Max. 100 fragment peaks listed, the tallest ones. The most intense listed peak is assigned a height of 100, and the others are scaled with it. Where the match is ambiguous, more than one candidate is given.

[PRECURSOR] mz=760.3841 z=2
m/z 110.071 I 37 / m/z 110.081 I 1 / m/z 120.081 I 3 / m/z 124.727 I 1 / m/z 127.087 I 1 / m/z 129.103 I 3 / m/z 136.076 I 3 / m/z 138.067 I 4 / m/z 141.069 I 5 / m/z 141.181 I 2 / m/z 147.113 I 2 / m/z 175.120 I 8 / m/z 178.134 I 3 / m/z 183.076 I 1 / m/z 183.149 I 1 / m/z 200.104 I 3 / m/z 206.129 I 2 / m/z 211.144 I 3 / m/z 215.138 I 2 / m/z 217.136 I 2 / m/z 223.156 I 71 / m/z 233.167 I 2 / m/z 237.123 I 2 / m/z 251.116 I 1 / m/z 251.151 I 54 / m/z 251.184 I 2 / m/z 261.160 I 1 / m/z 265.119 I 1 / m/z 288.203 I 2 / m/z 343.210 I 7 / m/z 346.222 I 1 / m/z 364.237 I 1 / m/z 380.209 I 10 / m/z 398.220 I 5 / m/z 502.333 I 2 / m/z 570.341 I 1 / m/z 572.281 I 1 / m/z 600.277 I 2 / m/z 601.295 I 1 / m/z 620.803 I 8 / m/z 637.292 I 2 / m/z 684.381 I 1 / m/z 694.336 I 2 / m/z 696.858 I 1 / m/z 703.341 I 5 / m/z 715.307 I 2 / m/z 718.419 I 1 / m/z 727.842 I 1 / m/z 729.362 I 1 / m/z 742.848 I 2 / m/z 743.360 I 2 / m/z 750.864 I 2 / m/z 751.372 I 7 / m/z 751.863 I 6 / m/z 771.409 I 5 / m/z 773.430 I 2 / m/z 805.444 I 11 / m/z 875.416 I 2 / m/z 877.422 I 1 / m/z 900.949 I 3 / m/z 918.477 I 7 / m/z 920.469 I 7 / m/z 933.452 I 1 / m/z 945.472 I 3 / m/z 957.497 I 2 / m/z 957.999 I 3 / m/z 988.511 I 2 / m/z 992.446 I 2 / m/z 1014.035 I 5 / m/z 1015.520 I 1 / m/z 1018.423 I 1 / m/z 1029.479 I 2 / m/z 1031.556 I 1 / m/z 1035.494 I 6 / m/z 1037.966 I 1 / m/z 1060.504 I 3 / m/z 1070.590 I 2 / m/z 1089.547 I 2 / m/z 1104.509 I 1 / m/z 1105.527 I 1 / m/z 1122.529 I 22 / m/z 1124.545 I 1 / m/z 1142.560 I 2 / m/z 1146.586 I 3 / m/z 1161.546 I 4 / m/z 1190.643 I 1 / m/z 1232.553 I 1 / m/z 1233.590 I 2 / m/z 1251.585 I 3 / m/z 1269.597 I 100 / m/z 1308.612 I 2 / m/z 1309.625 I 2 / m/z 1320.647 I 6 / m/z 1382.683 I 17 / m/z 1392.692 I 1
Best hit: AQSSDLFSNAGVPAR (strong, 90%)
Modified residues: none; Intensity explained: 11%; Bond coverage: 9 of 14; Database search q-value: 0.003; Neutral mass: 1518.754 Da; Order taken from the database: A1-Q2, A10-V12, P13-A14
Peak assignments: 175.120 is y1, 343.210 is y3, 570.341 is y6, 684.381 is y7, 771.409 is y8, 918.477 is y9, 1031.556 is y10, 1146.586 is y11, 1320.647 is y13, 200.104 is b2, 183.076 is b2-NH3, 751.372 is prec-H2O^2+, 751.863 is prec-NH3^2+, 120.081 is immonium F
Probably co-isolated: HIFSDDSSELTIR [z=2] - 251.151 is b2, 288.203 is y2, 398.220 is b3, 502.333 is y4, 600.277 is b5, 715.307 is b6, 805.444 is y7, 920.469 is y8, 1035.494 is y9, 1122.529 is y10, 1269.597 is y11, 1382.683 is y12

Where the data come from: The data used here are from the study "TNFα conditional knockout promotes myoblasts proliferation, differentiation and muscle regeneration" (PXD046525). In terms of species, the sample is from Mus musculus. The sample: material: primary myoblasts; genotype: floxed control (Tnf flox); time: 2 days differentiation; extract: cytoplasmic protein fraction. Digestion enzyme: trypsin. Measured on Orbitrap Exploris 480 (HCD).